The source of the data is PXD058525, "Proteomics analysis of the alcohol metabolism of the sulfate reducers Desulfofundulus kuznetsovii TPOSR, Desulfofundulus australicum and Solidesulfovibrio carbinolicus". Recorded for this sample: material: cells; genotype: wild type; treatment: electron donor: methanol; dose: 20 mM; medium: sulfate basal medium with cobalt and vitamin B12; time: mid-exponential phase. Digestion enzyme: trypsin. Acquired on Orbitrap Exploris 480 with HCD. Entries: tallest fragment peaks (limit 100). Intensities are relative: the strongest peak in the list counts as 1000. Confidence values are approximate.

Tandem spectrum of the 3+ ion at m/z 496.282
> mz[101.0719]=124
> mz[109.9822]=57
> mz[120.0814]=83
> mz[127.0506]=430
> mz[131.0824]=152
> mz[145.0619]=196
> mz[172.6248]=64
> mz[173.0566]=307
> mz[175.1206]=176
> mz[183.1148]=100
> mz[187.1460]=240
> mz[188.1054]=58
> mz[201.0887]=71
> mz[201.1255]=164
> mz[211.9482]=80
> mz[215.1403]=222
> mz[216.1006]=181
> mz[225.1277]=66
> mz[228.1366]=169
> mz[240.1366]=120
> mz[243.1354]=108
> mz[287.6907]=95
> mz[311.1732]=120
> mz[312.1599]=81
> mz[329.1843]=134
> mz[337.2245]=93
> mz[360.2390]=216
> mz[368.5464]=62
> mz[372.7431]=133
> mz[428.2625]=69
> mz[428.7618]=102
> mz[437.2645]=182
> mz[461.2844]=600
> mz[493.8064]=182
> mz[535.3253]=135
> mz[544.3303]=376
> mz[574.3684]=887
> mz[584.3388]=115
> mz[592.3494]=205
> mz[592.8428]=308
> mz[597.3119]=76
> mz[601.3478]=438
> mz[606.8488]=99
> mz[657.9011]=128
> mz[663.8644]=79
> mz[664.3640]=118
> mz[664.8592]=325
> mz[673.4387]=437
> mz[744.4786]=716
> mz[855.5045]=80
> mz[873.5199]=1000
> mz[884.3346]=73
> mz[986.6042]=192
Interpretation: GDLNTLEAVLTGKR (99%)
Molecular formula: C63H111N19O22; Calculated mass: 1485.8151 Da; Bonds covered: 11 of 13; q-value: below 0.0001
Labelled peaks:
- y1, 175.1206
- y3, 360.2390
- y4, 461.2844
- y5, 574.3684
- y5(2+), 287.6907
- y6, 673.4387
- y6(2+), 337.2245
- y7, 744.4786
- y7(2+), 372.7431
- y8, 873.5199
- y8(2+), 437.2645
- y9, 986.6042
- y9(2+), 493.8064
- y10(2+), 544.3303
- y11(2+), 601.3478
- y12(2+), 657.9011
- b2, 173.0566
- y8-H2O, 855.5045
- y8-H2O(2+), 428.2625
- y10-H2O(2+), 535.3253
- y11-H2O(2+), 592.3494
- y11-NH3(2+), 592.8428
- a2, 145.0619
- int. TL-CO, 187.1460
- int. NT-CO, 188.1054
- int. EA, 201.0887
- int. TL, 215.1403
- int. NT, 216.1006
- int. LN, 228.1366
- int. LE, 243.1354
- int. LNT-H2O, 311.1732
- int. LNT, 329.1843